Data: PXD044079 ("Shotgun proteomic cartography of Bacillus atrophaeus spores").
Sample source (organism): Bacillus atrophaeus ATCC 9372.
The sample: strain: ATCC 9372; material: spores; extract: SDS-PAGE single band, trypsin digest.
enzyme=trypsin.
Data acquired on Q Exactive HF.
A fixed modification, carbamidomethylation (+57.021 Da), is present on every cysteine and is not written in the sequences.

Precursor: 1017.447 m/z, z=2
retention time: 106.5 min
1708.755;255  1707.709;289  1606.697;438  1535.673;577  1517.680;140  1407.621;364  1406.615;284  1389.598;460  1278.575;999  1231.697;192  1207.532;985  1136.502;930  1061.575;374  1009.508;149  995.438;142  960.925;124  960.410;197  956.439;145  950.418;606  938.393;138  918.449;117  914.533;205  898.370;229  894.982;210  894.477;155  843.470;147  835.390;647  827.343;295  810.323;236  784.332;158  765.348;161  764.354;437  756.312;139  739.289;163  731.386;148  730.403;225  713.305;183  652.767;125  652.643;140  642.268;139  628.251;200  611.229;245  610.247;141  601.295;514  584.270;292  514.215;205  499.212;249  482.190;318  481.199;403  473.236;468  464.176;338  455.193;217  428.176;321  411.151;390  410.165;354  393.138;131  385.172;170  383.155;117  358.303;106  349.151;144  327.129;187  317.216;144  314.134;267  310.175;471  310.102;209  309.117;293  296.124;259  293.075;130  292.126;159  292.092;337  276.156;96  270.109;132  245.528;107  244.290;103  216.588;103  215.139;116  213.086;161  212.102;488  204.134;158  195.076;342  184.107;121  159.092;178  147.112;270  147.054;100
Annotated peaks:
| m/z | ion |
|---|---|
| 147.112 | y1+ |
| 159.092 | imm. W |
| 184.107 | a2+ |
| 195.076 | b2-NH3+ |
| 212.102 | b2+ |
| 213.086 | internal PD |
| 292.126 | internal YQ |
| 296.124 | internal PDT-H2O |
| 309.117 | b3-H2O+ |
| 310.102 | b3-NH3+ |
| 310.175 | y2+ |
| 314.134 | internal PDT |
| 327.129 | b3+ |
| 385.172 | internal PDTA |
| 410.165 | b4-H2O+ |
| 411.151 | b4-NH3+ |
| 428.176 | b4+ |
| 455.193 | internal YQY |
| 473.236 | y3+ |
| 481.199 | b5-H2O+ |
| 482.190 | b5-NH3+ |
| 499.212 | b5+ |
| 514.215 | internal PDTAE |
| 584.270 | y4-NH3+ |
| 601.295 | y4+ |
| 610.247 | b6-H2O+ |
| 611.229 | b6-NH3+ |
| 628.251 | b6+ |
| 642.268 | internal PDTAEQ |
| 739.289 | b7-NH3+ |
| 756.312 | b7+ |
| 764.354 | y5+ |
| 810.323 | b8-NH3+ |
| 827.343 | b8+ |
| 835.390 | y6+ |
| 950.418 | y7+ |
| 960.410 | y16++ |
| 1136.502 | y8+ |
| 1207.532 | y9+ |
| 1278.575 | y10+ |
| 1389.598 | y11-NH3+ |
| 1406.615 | y11+ |
| 1407.621 | y11+ 13C |
| 1517.680 | y12-H2O+ |
| 1535.673 | y12+ |
| 1606.697 | y13+ |
| 1707.709 | b15-NH3+ |
Candidates:
* NPDTAEQAAWDAYQYYK, probability 99%
Modifications: none | Molecular formula: C92H124N22O31 | Monoisotopic mass: 2032.8803 Da | Share of listed intensity explained: 73% | Bond coverage: 16 of 16 | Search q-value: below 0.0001 | From protein: YncI copper-binding domain-containing protein (BATR1942_20680, A0ABM5M4G1) | Protein positions: 114-130 | Measured neutral mass: 2032.879 Da | Order not fixed by the main ion series: none